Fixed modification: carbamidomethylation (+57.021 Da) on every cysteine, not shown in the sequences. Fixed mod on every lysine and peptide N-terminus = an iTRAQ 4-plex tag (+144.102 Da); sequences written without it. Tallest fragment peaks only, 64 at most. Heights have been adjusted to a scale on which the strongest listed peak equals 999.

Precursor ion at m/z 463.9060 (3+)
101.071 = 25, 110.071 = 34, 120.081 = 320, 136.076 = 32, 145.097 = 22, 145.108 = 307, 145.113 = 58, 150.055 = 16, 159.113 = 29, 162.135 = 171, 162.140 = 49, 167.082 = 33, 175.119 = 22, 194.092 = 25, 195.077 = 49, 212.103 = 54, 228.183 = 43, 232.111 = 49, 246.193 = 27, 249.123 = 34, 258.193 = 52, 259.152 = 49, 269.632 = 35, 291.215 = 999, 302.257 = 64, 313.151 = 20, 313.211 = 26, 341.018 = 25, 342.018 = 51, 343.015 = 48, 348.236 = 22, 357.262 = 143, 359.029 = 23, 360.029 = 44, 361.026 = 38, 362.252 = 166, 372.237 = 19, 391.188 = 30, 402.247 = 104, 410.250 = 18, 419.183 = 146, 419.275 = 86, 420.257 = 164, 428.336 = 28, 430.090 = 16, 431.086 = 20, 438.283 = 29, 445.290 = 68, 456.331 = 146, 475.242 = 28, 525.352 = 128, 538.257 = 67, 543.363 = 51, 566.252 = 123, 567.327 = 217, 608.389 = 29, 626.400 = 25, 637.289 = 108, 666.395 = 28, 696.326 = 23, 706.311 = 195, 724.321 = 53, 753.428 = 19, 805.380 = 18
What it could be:
1. NCFASVFEK: 0.99
Mods: only the fixed ones | Molecular formula: C57[13C]6H96N14[15N]2O17S | Precursor error: -2.9 ppm | Backbone bonds with an ion: 8 of 8 | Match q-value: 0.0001 | Taxon: Mus musculus | Residues whose order the peaks leave open: none
What each peak is:
| m/z | ion |
|---|---|
| 291.215 | y1+ |
| 120.081 | immonium F |
| 145.108 | cleaved tag |
| 567.327 | y3+ |
| 706.311 | b5-H2O+ |
| 420.257 | y2+ |
| 419.183 | b2+ |
| 566.252 | b3+ |
| 637.289 | b4+ |
| 402.247 | y2-H2O+ |
| 538.257 | a3+ |
| 724.321 | b5+ |
| 259.152 | b1+ |
| 391.188 | a2+ |
| 666.395 | y4+ |
| 696.326 | a5+ |
| 753.428 | y5+ |
| 805.380 | b6-H2O+ |

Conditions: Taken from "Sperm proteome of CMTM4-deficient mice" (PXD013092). The sample is from Mus musculus. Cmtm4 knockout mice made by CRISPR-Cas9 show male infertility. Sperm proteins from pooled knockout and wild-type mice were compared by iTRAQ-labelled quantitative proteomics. The proteins had been digested by trypsin. Tandem mass spectra were obtained on Q Exactive.